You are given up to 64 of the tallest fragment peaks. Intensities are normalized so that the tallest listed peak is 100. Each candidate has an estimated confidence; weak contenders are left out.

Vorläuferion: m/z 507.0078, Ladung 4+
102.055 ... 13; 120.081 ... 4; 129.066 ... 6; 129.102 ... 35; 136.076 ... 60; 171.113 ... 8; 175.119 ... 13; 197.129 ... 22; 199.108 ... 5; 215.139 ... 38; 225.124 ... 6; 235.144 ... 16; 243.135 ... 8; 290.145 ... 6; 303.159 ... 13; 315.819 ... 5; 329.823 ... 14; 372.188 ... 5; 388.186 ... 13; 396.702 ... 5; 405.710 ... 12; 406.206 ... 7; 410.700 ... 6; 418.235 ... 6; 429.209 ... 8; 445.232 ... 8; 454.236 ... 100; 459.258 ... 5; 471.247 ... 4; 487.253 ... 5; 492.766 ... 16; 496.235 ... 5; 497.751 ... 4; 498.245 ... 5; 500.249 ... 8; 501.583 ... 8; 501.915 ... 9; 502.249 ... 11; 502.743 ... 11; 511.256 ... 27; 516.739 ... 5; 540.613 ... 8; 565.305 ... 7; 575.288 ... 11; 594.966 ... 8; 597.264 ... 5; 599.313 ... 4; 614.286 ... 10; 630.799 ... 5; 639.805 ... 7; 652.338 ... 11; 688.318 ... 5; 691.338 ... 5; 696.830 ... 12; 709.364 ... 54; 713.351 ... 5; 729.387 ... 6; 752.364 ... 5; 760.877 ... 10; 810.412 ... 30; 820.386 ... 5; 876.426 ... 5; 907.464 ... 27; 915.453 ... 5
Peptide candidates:
1. ELYVKNEGANPTGSFKDR (0.99)
Mods: none
Molecular formula: C88H137N25O30
Calculated monoisotopic mass: 2023.9963 Da
Cleavages seen: 15 of 17
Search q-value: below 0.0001
From protein: Threonine synthase (thrC, Q6M0Y3)
Protein positions: 91-108
Species: Methanococcus maripaludis
Observed mass: 2024.002 Da
Residues the ladder does not order: E1-L2, G8-A9
Fragment assignments: 102.055 (a1); 120.081 (immonium F); 129.066 (int(GA)); 136.076 (immonium Y); 171.113 (int(PT-CO)); 175.119 (y1); 199.108 (int(PT)); 215.139 (a2); 225.124 (b2-H2O); 243.135 (b2); 290.145 (y2); 303.159 (y8^3); 372.188 (int(KNE)); 388.186 (b3-H2O); 396.702 (y7-H2O^2); 405.710 (y7^2); 418.235 (y3); 429.209 (int(KNEG)); 445.232 (y8-H2O^2); 454.236 (y8^2); 487.253 (b4-H2O); 502.249 (y9-H2O^2); 502.743 (precursor-NH3^4); 511.256 (y9^2); 540.613 (y15^3); 565.305 (y4); 575.288 (y11^2); 594.966 (y16^3); 630.799 (y12-H2O^2); 639.805 (y12^2); 652.338 (y5); 688.318 (y13-NH3^2); 696.830 (y13^2); 709.364 (y6); 729.387 (b6-H2O); 752.364 (y14-NH3^2); 760.877 (y14^2); 810.412 (y7); 907.464 (y8); 915.453 (b8-H2O)

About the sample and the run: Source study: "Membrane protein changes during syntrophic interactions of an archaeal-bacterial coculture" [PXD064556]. The study covers Nitratidesulfovibrio vulgaris str. Hildenborough and Methanococcus maripaludis S2. Sample details: treatment: monoculture; material: whole cells; medium: CCMA medium, anaerobic, 37 °C; time: stationary phase. Enzymatic digestion was performed using trypsin. Acquisition: HCD on Orbitrap Exploris 480.